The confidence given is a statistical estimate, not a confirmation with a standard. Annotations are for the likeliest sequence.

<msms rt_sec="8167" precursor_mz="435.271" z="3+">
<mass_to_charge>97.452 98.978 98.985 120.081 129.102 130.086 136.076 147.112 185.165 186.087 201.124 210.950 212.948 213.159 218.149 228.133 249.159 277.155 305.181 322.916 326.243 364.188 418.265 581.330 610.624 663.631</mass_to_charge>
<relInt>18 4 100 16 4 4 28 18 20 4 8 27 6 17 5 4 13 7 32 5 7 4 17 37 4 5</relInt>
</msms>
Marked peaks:
y_1: 147.112
y_2: 218.149
y_3: 305.181
y_4: 418.265
y_5: 581.330
b_2: 213.159
b_3: 326.243
y_1-H2O: 129.102
y_1-NH3: 130.086
y_2-NH3: 201.124
a_2: 185.165
int NA: 186.087
int LN: 228.133
int YL-CO: 249.159
int YL: 277.155
int YLS: 364.188
imm. Y: 136.076
Call: LVLLNAVYLSAK [99%]
Modifications: none | Chemical formula: C62H106N14O16 | Share of listed intensity explained: 55% | Neutral mass: 1302.791 Da | Specificity: one end was not made by the enzyme

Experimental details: The digest was prepared with trypsin. Spectra were acquired on Q Exactive Plus.